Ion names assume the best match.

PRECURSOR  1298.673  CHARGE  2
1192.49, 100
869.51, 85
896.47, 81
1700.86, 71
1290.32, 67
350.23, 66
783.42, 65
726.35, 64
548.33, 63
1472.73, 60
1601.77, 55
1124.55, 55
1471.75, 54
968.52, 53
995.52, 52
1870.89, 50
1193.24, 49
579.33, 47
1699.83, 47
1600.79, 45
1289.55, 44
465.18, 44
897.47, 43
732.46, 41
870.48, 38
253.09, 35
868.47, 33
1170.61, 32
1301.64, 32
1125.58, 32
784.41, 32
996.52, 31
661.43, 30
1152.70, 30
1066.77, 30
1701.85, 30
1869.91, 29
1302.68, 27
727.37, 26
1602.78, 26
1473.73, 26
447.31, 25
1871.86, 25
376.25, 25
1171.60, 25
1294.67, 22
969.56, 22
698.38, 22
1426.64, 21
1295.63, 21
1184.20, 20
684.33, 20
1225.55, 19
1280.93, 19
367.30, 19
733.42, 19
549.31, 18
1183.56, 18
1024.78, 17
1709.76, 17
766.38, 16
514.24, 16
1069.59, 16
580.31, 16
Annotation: 376.25 y3+ +TQK, 548.33 y5+ +TA, 661.43 y6+ +I, 732.46 y7+ +A, 869.51 y8+ +H, 968.52 y9+ +V, 1069.59 y10+ +T, 1170.61 y11+ +T, 1301.64 y12+ +M, 1471.75 y14+ +GL, 1600.79 y15+ +E, 1699.83 y16+ +V, 1869.91 y18+ +GI, 1124.55 y21++ +DN(+0.98)F, 1192.49 y22++ +H, 350.23 b3+ +VIH, 465.18 b4+ +D, 580.31 b5+ +N(+0.98), 727.37 b6+ +F, 1426.64 b13+, 1225.55 b23++, 1183.56 y22-H2O++, 766.38 b7-H2O+, 1709.76 b16-H2O+, 447.31 y4+ or b4-H2O+, 1066.77 y20++ or b20-H2O++, 1289.55 precursor-H2O++, 549.31 y5+ 13C, 733.42 y7+ 13C, 870.48 y8+ 13C, 969.56 y9+ 13C, 1171.60 y11+ 13C, 1302.68 y12+ 13C, 1472.73 y14+ 13C, 1601.77 y15+ 13C
Candidate: VIHDN(+0.98)FGIVEGLMTTVHAITATQK
Chance of being right: 75%

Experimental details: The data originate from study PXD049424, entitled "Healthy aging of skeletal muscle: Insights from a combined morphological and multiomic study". In terms of species, the sample is from Homo sapiens. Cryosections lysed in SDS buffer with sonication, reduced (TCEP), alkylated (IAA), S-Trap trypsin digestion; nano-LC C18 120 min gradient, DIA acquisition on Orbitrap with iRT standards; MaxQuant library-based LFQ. Sample conditions: material: skeletal muscle biopsy; clinical group: healthy (no neuromuscular disorder); extract: whole tissue protein lysate, tryptic digest. Protease: trypsin. The peptide ions were fragmented by HCD; the mass spectrometer was Orbitrap Fusion Lumos. Low-resolution MS/MS; allow 0.5 m/z on fragment masses.